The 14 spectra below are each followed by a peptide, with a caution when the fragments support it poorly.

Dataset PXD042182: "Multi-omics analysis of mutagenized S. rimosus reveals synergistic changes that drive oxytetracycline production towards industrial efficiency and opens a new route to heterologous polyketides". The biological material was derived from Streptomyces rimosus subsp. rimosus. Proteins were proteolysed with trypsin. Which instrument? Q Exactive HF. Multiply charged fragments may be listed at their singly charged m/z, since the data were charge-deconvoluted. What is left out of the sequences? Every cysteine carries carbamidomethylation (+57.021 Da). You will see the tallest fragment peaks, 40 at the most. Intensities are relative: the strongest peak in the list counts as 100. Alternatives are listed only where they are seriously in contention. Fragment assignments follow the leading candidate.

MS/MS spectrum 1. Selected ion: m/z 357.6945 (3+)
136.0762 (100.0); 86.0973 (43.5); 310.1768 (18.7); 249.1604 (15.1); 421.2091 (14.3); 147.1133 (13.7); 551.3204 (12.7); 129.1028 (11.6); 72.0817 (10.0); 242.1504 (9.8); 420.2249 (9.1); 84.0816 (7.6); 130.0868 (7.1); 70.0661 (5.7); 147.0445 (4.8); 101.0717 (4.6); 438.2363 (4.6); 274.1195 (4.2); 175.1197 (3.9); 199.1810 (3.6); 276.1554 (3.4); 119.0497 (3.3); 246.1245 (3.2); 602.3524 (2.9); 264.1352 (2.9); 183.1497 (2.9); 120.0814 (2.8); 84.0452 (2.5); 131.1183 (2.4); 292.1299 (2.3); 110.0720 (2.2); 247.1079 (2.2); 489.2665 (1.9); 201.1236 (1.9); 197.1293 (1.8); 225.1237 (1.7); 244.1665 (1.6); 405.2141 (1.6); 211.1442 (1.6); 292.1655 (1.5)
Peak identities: none
Peptide candidates: no reliable match
Precursor neutral mass: 1070.062 Da

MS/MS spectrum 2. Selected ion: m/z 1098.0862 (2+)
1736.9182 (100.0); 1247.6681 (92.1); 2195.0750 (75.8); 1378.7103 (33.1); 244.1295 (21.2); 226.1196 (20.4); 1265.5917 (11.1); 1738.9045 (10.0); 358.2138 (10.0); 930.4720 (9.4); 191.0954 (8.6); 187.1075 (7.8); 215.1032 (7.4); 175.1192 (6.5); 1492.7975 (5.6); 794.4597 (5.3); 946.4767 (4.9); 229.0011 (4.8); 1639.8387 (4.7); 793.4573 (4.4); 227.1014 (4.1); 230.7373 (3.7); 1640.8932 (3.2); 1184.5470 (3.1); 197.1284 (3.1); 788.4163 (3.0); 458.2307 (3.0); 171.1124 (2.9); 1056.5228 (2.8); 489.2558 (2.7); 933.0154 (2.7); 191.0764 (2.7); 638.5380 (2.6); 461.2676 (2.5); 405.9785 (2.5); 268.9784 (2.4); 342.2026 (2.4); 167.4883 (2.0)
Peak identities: none
Peptide candidates: no peptide assigned
Precursor neutral mass: 2194.158 Da

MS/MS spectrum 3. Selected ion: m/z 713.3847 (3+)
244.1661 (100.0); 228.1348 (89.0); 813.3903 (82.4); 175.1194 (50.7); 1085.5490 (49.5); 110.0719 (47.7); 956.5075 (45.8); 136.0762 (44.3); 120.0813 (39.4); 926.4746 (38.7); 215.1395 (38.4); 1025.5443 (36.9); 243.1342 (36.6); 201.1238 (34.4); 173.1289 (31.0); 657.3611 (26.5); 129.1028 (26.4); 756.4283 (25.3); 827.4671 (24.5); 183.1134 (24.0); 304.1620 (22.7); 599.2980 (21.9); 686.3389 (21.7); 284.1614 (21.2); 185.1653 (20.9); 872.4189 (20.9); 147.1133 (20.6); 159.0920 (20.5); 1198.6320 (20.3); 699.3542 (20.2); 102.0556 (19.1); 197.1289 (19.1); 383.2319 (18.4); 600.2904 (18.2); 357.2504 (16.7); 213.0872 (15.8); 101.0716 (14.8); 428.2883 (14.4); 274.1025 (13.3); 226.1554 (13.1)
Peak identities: none
Peptide candidates: no reliable match
Precursor neutral mass: 2137.132 Da

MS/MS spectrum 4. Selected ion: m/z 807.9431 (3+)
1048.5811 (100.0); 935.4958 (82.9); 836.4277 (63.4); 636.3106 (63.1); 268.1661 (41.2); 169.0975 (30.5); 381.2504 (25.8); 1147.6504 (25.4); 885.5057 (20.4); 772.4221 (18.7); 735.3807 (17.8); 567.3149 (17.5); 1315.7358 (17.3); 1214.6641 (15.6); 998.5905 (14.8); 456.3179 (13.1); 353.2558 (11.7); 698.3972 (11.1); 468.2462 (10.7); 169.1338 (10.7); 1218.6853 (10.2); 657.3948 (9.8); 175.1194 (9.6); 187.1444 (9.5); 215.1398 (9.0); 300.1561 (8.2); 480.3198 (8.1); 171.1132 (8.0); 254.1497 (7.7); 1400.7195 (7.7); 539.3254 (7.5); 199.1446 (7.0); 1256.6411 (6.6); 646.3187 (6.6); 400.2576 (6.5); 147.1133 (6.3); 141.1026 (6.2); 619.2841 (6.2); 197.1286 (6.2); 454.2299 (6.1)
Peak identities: none
Peptide candidates: none found
Precursor neutral mass: 2420.807 Da

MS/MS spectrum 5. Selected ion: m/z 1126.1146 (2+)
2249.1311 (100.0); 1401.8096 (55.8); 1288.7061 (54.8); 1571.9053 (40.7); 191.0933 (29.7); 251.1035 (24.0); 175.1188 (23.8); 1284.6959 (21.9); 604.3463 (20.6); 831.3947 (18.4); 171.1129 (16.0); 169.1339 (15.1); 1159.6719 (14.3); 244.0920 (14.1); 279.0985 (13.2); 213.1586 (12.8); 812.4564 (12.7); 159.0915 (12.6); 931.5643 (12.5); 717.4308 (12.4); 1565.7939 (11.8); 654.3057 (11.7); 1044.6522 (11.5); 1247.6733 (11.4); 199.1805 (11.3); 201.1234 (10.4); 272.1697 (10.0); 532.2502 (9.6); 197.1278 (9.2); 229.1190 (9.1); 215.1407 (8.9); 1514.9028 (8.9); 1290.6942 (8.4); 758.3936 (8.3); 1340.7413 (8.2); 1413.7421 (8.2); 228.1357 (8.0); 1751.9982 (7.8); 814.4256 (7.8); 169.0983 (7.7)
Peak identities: none
Peptide candidates: unknown
Precursor neutral mass: 2250.215 Da

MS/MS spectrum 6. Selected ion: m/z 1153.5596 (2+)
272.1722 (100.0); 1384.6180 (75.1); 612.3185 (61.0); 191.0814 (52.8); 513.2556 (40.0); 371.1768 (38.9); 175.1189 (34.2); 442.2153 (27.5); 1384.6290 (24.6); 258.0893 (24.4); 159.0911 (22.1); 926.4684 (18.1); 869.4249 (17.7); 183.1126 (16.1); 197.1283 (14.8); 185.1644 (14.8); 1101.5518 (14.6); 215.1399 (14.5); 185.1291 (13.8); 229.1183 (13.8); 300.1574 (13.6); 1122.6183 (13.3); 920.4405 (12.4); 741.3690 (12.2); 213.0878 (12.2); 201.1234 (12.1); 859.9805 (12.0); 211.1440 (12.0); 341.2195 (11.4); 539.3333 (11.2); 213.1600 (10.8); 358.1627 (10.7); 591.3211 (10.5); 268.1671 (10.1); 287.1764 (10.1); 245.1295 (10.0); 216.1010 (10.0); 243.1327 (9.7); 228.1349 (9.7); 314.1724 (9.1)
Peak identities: none
Peptide candidates: none found
Precursor neutral mass: 2305.105 Da

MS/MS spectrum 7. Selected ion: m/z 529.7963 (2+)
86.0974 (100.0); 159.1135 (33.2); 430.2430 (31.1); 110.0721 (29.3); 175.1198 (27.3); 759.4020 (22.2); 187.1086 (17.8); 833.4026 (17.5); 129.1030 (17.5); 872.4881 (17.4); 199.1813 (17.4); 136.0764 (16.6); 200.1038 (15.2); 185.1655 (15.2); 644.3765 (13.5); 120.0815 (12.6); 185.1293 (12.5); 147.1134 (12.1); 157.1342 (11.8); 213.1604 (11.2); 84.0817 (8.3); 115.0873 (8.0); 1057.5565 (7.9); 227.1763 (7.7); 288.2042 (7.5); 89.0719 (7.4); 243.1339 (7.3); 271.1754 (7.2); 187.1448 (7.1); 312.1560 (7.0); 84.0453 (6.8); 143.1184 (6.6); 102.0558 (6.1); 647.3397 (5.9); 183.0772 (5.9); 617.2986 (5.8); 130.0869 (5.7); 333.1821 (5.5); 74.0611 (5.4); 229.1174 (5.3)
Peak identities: none
Peptide candidates: unknown
Precursor neutral mass: 1057.578 Da

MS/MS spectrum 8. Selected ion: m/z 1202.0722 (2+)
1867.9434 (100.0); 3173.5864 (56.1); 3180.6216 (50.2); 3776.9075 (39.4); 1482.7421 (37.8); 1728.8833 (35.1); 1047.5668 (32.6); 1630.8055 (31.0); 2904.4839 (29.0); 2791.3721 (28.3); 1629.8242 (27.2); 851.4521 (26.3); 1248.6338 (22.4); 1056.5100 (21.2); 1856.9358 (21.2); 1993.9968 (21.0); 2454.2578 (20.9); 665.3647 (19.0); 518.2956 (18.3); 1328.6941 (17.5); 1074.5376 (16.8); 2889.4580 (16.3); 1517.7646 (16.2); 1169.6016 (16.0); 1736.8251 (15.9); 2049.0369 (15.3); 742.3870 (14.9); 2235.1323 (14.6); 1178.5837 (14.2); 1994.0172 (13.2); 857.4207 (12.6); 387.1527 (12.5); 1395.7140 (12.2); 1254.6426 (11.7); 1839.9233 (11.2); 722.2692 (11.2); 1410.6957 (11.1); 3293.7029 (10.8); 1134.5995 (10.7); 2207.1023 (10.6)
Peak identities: none
Peptide candidates: unknown
Precursor neutral mass: 2402.130 Da

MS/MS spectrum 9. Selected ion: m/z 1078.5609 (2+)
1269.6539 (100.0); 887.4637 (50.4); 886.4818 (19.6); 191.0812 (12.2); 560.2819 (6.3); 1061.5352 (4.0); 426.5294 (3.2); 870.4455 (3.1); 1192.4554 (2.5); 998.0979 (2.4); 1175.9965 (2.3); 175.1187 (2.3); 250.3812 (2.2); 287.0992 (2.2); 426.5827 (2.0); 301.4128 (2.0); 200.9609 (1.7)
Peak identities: none
Peptide candidates: no reliable match
Precursor neutral mass: 2155.107 Da

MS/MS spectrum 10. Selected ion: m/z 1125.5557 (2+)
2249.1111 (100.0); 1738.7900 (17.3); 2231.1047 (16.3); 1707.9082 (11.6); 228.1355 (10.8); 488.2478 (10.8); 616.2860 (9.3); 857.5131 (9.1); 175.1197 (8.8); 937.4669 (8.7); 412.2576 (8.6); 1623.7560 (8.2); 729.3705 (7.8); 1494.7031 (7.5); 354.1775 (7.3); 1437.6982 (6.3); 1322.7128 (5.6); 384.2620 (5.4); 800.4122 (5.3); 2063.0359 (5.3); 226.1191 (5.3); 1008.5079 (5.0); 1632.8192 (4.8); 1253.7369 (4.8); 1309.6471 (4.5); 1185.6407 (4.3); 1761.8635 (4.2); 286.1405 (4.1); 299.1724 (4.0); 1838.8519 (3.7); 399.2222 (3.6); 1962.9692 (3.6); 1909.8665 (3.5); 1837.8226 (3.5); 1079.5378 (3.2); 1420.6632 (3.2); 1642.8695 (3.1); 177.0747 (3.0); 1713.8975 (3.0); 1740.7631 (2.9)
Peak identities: none
Peptide candidates: no reliable match
Precursor neutral mass: 2249.097 Da

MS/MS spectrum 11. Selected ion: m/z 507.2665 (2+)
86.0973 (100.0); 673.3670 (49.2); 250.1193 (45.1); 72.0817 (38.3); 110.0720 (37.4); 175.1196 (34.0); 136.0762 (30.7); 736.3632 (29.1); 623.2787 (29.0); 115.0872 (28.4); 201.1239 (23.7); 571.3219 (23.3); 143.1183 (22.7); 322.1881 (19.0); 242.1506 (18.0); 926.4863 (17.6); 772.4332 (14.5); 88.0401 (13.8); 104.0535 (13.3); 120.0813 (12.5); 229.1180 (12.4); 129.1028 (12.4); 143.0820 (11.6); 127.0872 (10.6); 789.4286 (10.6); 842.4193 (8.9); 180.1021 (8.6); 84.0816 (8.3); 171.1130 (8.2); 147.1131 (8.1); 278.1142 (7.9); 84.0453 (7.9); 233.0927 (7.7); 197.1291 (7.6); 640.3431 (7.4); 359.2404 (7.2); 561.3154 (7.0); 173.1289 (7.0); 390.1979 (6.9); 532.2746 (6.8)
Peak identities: none
Peptide candidates: not identified
Precursor neutral mass: 1012.518 Da

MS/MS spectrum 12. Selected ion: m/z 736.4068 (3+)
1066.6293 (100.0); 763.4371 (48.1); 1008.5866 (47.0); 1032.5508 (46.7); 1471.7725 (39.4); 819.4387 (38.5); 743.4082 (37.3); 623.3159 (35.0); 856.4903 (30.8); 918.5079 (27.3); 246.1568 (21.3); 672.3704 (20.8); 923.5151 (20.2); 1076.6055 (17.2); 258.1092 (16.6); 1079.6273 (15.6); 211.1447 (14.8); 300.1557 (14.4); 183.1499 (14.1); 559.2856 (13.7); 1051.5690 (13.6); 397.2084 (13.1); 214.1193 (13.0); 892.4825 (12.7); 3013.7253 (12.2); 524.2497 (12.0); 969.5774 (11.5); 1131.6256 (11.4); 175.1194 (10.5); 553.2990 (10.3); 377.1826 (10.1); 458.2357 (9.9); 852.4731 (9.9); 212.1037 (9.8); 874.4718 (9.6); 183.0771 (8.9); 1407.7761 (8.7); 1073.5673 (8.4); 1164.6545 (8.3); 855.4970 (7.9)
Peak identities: none
Peptide candidates: none found
Precursor neutral mass: 2206.199 Da

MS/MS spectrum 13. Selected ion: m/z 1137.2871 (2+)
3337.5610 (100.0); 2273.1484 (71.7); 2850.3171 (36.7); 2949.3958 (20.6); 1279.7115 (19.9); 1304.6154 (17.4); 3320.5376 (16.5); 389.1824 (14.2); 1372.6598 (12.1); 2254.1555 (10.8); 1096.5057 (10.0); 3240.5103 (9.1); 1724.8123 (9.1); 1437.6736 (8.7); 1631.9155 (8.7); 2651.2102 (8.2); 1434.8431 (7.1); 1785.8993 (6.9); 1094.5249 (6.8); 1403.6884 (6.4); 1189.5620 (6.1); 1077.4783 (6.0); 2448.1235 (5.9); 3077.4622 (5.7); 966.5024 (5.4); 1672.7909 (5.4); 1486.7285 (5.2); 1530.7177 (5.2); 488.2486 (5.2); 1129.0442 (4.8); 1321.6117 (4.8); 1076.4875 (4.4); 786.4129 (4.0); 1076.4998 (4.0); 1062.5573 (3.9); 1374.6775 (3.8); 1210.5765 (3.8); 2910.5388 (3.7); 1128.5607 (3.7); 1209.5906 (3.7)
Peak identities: none
Peptide candidates: unidentified
Precursor neutral mass: 2272.560 Da

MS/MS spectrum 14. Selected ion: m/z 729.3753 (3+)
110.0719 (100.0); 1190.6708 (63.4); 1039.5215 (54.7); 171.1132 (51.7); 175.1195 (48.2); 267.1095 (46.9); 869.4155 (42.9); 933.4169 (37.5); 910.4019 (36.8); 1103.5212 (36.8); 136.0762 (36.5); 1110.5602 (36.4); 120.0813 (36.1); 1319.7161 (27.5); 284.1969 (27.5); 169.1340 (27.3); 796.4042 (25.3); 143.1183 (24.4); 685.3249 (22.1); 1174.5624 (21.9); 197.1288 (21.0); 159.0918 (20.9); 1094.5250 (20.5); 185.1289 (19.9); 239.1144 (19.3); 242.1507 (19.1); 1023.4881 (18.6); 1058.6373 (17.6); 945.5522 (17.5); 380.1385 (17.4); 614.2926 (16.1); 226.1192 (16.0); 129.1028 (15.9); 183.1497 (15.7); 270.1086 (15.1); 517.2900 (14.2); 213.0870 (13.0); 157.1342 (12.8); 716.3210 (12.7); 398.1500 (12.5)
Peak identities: none
Peptide candidates: unassigned
Precursor neutral mass: 2185.104 Da